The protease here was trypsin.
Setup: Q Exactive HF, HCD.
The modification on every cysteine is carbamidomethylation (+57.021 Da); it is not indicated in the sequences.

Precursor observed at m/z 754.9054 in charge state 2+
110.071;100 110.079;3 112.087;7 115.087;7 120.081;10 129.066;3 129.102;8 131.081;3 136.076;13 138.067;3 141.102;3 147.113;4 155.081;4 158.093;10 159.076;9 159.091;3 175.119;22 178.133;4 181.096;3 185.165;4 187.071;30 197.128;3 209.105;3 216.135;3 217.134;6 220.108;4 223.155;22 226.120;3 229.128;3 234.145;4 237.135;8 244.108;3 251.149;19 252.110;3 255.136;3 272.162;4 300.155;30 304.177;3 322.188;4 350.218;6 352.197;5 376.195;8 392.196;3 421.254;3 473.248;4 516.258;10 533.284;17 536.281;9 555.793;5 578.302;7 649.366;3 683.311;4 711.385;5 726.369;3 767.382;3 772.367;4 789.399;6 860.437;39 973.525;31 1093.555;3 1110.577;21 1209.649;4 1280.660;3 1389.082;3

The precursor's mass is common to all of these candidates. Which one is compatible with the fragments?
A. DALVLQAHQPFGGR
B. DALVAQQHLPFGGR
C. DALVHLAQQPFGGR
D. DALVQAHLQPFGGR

Answer: C (DALVHLAQQPFGGR). b and y ions with a match: 7 for A, 8 for B, 12 for C and 7 for D.

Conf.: high, 99%
Peak identities:
y1+: 175.119
y5+: 533.284
y7+: 789.399
y8+: 860.437
y9+: 973.525
y10+: 1110.577
y10++: 555.793
y11+: 1209.649
b2+: 187.071
b3+: 300.155
b5+: 536.281
b6+: 649.366
y1-NH3+: 158.093
y5-NH3+: 516.258
y7-NH3+: 772.367
y10-NH3+: 1093.555
a2+: 159.076
a3+: 272.162
HL-CO internal: 223.155
QP internal: 226.120
VH internal: 237.135
HL internal: 251.149
HLA internal: 322.188
LVH internal: 350.218
ALVH internal: 421.254
immonium H: 110.071
immonium R-NH3: 112.087
immonium F: 120.081